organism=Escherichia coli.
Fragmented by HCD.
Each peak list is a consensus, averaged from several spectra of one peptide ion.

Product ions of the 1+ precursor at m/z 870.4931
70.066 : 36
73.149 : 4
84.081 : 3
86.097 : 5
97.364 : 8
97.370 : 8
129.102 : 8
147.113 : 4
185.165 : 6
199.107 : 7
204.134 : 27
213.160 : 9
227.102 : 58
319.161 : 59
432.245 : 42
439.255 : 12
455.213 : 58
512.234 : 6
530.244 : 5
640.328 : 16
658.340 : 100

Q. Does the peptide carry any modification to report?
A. Yes - deamidation on N6.

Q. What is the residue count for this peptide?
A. Residue count: 8.

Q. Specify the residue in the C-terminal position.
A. Lysine, written K.

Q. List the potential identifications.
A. VLPELN[Deamidated]GK [almost certain, 99%]

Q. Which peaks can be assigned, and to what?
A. 70.07 is P immonium, 84.08 is K-NH3 immonium, 86.10 is L/I immonium, 129.10 is y1-H2O, 147.11 is y1, 185.17 is a2, 199.11 is internal-PE-CO, 204.13 is y2, 213.16 is b2, 227.10 is internal-PE, 319.16 is y3, 432.25 is y4, 439.26 is b4, 455.21 is internal-PELN[Deamidated], 512.23 is internal-PELN[Deamidated]G, 640.33 is y6-H2O, 658.34 is y6

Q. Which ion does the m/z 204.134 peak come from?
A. m/z 204.134 represents y2, namely the last 2 residues (GK), charge 1+.

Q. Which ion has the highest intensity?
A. m/z 658.340 is assigned as y6, that is, the last 6 residues (PELNGK), charge 1+.

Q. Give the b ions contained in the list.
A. b2 and b4.